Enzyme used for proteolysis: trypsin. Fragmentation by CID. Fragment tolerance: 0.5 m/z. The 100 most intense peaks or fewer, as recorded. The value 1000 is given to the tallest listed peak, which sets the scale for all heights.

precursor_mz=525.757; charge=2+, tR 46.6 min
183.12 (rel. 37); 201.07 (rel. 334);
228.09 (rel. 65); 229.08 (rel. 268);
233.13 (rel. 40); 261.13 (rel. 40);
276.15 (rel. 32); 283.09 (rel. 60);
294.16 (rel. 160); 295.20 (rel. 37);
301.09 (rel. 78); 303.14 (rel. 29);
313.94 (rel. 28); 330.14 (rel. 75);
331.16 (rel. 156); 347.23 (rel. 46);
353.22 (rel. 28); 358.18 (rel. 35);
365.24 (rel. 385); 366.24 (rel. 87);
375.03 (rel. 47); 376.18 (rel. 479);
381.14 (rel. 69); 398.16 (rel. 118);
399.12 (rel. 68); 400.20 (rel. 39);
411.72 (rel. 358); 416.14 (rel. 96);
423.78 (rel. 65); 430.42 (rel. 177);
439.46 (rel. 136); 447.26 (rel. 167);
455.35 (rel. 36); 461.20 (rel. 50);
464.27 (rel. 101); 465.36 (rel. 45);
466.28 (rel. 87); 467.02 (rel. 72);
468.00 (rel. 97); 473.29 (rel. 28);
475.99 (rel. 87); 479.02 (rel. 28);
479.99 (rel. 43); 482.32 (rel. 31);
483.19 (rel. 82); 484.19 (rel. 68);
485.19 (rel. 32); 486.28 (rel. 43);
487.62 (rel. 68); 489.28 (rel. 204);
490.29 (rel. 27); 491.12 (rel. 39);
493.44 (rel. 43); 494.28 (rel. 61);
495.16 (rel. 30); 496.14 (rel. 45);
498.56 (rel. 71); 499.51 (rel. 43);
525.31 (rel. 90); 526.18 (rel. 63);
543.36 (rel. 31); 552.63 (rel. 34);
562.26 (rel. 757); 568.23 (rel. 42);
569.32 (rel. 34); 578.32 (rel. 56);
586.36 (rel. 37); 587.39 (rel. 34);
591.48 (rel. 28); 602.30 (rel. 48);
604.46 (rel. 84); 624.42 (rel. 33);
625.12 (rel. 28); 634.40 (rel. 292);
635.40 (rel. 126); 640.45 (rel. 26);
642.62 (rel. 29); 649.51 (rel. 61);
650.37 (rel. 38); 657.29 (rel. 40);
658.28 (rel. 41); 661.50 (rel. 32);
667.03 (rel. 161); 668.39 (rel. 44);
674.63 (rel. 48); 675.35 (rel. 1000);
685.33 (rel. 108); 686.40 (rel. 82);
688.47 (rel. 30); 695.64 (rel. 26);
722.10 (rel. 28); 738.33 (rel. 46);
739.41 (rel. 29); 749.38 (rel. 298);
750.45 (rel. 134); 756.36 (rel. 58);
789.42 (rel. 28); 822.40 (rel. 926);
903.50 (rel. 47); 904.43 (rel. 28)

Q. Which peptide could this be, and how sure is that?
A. DLFIDGQS(fo)K
Estimated probability: 0.90
Next best: n/a

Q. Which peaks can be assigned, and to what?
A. {"447.26": "y4", "562.26": "y5", "675.35": "y6", "822.40": "y7", "411.72": "y7²⁺", "229.08": "b2", "376.18": "b3", "489.28": "b4", "789.42": "b7", "657.29": "y6-H2O", "658.28": "y6-NH3", "358.18": "b3-H2O", "586.36": "b5-H2O", "201.07": "a2", "490.29": "b4 M+1"}

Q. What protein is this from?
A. Neurexin-1 (Nrxn1, Q9CS84, Mus musculus), residues 653 to 661 (not unique: other genes encoding it, 2).